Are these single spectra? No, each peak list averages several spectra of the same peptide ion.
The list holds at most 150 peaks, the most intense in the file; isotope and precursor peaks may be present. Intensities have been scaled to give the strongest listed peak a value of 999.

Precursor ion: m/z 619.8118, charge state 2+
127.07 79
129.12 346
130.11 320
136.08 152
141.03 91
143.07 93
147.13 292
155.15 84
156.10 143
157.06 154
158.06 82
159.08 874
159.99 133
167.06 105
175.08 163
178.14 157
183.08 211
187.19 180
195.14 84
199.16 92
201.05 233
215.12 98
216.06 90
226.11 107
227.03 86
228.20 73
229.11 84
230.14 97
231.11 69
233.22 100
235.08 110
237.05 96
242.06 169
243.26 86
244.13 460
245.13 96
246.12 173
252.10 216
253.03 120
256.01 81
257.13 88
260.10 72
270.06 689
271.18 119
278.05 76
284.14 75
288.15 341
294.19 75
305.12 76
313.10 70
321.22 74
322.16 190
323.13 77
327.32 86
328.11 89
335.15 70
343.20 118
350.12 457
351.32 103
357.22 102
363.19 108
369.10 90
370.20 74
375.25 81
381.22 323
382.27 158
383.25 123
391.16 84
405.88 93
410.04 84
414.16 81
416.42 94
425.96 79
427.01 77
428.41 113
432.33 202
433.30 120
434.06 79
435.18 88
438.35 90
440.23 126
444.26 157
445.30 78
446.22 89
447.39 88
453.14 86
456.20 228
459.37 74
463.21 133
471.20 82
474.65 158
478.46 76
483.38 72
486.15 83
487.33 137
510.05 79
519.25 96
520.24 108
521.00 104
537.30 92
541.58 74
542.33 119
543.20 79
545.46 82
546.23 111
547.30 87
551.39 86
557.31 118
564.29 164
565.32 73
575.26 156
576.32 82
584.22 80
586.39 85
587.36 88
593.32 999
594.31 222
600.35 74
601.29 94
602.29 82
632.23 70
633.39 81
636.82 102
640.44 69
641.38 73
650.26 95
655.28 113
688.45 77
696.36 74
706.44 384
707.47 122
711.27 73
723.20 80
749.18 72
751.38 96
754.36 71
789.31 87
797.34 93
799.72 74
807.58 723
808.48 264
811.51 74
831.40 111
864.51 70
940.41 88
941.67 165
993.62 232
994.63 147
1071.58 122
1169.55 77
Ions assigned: y1-18 (129.12), b2-18 (141.03), y1 (147.13), y2 (244.13), b3 (246.12), y5-18^2+ (288.15), y3-18 (363.19), y3 (381.22), b4-18 (414.16), b4 (432.33), y5 (593.32), y5 13C (594.31), y6-18 (688.45), y6 (706.44), y6 13C (707.47), y7 (807.58), y7 13C (808.48), y8 (993.62), y8 13C (994.63)
Candidate: ASSWTLPDHPK
Probability correct: 99%
Mods: none | Chemical formula: C56H83N15O17 | Monoisotopic mass: 1237.6091 Da | Explained intensity: 27% | Residues whose order the peaks leave open: A1-S3, P7-D8

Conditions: Sample source (organism): Zea mays. The peptide ions were fragmented by HCD. Fragment tolerance: 0.5 m/z.